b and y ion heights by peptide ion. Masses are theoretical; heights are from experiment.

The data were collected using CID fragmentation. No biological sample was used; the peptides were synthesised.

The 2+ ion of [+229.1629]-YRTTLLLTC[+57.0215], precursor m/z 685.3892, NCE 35
280.10 414 y2
376.22 53 b4++
393.18 117 y3
432.76 181 b5++
489.28 839 y8++
506.26 64 y4
545.84 872 b7++
549.33 96 b2
596.37 999 b8++
619.35 223 y5
650.38 255 b3
720.40 64 y6
751.43 117 b4
821.44 96 y7
864.51 266 b5
977.54 733 y8
1090.68 797 b7
1191.73 234 b8

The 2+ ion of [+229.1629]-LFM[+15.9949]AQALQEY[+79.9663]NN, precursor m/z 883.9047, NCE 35
343.25 30 b1
490.13 140 y3
619.18 260 y4
637.36 180 b3
708.40 130 b4
747.23 360 y5
836.45 529 b5
860.32 350 y6
907.49 509 b6
931.36 220 y7
1020.57 999 b7
1059.41 40 y8
1130.45 80 y9
1148.63 829 b8
1277.49 400 y10
1424.56 40 y11
1520.71 110 b10

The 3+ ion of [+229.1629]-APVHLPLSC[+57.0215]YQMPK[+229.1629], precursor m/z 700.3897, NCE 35
237.17 11 y2++
301.21 44 b1
302.69 11 y3++
317.70 154 b4++
366.72 22 y4++
374.24 66 b5++
376.28 220 y1
398.26 11 b2
422.77 33 b6++
448.25 22 y5++
473.33 736 y2
479.31 77 b7++
497.33 143 b3
522.82 99 b8++
528.26 55 y6++
571.78 33 y7++
602.84 99 b9++
604.37 307 y3
628.32 33 y8++
634.39 263 b4
676.85 560 y9++
684.37 230 b10++
732.43 154 y4
733.39 187 y10++
747.47 527 b5
748.40 999 b11++
801.92 22 y11++
813.92 680 b12++
844.52 11 b6
851.45 22 y12++
862.45 121 b13++
895.49 132 y5
899.98 33 y13++
957.61 33 b7
1044.64 11 b8
1055.52 66 y6
1142.55 66 y7
1255.64 11 y8
1352.69 44 y9

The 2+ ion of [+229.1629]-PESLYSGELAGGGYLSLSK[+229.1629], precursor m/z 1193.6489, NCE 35
376.28 210 y1
456.27 320 b2
463.31 300 y2
543.30 420 b3
555.82 20 y9++
576.39 190 y3
591.34 10 y10++
656.38 519 b4
663.42 400 y4
740.91 30 y13++
776.51 240 y5
784.43 30 y14++
819.45 649 b5
865.96 20 y15++
906.48 370 b6
922.50 20 y16++
939.57 160 y6
963.50 260 b7
966.02 40 y17++
996.59 260 y7
1030.54 160 y18++
1053.61 320 y8
1092.54 999 b8
1110.64 989 y9
1181.67 360 y10
1205.63 420 b9
1276.66 789 b10
1294.76 549 y11
1333.68 270 b11
1390.71 150 b12
1423.80 110 y12
1447.73 120 b13
1480.82 480 y13
1567.85 549 y14
1610.79 260 b14
1723.87 220 b15
1730.92 340 y15
1810.91 90 b16
1844.00 110 y16
1923.99 90 b17
1931.03 160 y17

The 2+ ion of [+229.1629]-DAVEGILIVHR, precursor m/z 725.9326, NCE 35
312.18 100 y2
345.20 539 b1
375.75 20 y6++
411.25 140 y3
416.23 509 b2
468.78 50 y8++
515.30 440 b3
518.32 20 y9++
524.33 140 y4
553.84 20 y10++
637.41 290 y5
638.88 200 b10++
644.35 639 b4
701.37 300 b5
750.50 90 y6
807.52 999 y7
814.45 519 b6
927.53 659 b7
936.56 639 y8
1035.63 380 y9
1040.62 659 b8
1106.67 669 y10
1139.69 639 b9
1276.75 410 b10

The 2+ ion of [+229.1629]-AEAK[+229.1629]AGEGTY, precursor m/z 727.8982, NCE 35
301.21 80 b1
430.25 400 b2
465.29 160 b5++
493.81 140 b6++
501.29 50 b3
558.33 999 b7++
586.84 330 b8++
597.25 20 y6
637.36 360 b9++
858.54 70 b4
929.58 40 b5
954.51 80 y7
986.60 20 b6
1025.55 200 y8
1115.65 20 b7
1154.59 110 y9

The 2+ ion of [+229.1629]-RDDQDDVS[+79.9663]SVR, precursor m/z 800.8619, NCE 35
274.19 20 y2
361.22 10 y3
386.27 50 b1
429.17 20 y7++
430.21 20 b5++
487.72 20 b6++
501.30 70 b2
528.22 20 y4
537.26 20 b7++
550.72 20 y9++
608.23 30 y10++
616.33 190 b3
620.76 20 b8++
627.29 60 y5
664.27 40 b9++
742.31 999 y6
744.38 80 b4
859.41 260 b5
974.44 270 b6
985.40 20 y8
1073.51 20 b7
1100.43 50 y9

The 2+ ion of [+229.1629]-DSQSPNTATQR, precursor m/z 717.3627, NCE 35
345.20 618 b1
404.23 31 y3
432.23 299 b2
437.72 62 y8++
475.26 103 y4
545.27 165 y10++
560.29 340 b3
576.31 41 y5
647.32 741 b4
690.35 412 y6
787.41 999 y7
858.42 175 b6
874.44 453 y8
959.46 258 b7
1002.50 206 y9
1030.50 402 b8
1089.53 999 y10
1131.55 268 b9
1259.61 309 b10

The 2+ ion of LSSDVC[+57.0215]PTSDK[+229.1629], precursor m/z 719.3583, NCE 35
376.28 146 y1
388.72 61 y5++
403.18 37 b4
468.74 85 y6++
491.30 73 y2
502.25 158 b5
518.27 24 y7++
575.78 12 y8++
578.33 85 y3
619.30 122 y9++
662.28 317 b6
662.82 97 y10++
679.38 61 y4
759.33 24 b7
776.44 999 y5
860.38 24 b8
936.47 585 y6
947.41 24 b9
1035.53 37 y7
1062.44 49 b10

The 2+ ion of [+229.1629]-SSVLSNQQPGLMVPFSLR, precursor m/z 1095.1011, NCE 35
317.20 10 b1
375.24 20 y3
404.23 100 b2
503.30 210 b3
558.82 30 y10++
616.39 250 b4
619.36 609 y5
686.87 20 y12++
703.42 120 b5
718.42 170 y6
743.90 10 y13++
787.41 10 y14++
817.46 160 b6
843.95 10 y15++
849.47 180 y7
937.00 10 y17++
945.52 260 b7
962.55 180 y8
1019.57 80 y9
1073.58 719 b8
1116.62 999 y10
1170.63 20 b9
1227.65 110 b10
1244.68 180 y11
1340.74 140 b11
1372.74 110 y12
1471.78 190 b12
1486.78 140 y13
1570.85 350 b13
1573.82 320 y14
1686.90 160 y15
1785.97 40 y16
1814.97 20 b15
1873.00 40 y17

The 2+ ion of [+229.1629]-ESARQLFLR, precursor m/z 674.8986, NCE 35
288.20 60 y2
337.20 20 b4++
359.21 220 b1
401.22 40 b5++
435.27 70 y3
446.24 60 b2
452.28 40 y7++
457.77 40 b6++
495.80 999 y8++
517.28 110 b3
531.30 220 b7++
548.36 110 y4
587.84 410 b8++
676.41 20 y5
801.44 50 b5
832.52 30 y6
903.55 30 y7
914.53 50 b6
990.58 180 y8
1061.59 130 b7
1174.68 629 b8

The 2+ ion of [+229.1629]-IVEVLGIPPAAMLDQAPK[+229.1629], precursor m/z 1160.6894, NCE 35
376.28 40 y1
442.32 10 b2
473.33 70 y2
544.37 10 y3
571.37 40 b3
670.43 70 b4
672.42 50 y4
783.52 100 b5
840.54 330 b6
900.54 10 y6
953.62 659 b7
1031.58 10 y7
1173.65 20 y9
1367.76 999 y11
1480.84 20 y12
1537.86 110 y13
1648.95 30 b14
1650.95 40 y14
1848.05 30 b16
1879.06 10 y16
1945.10 20 b17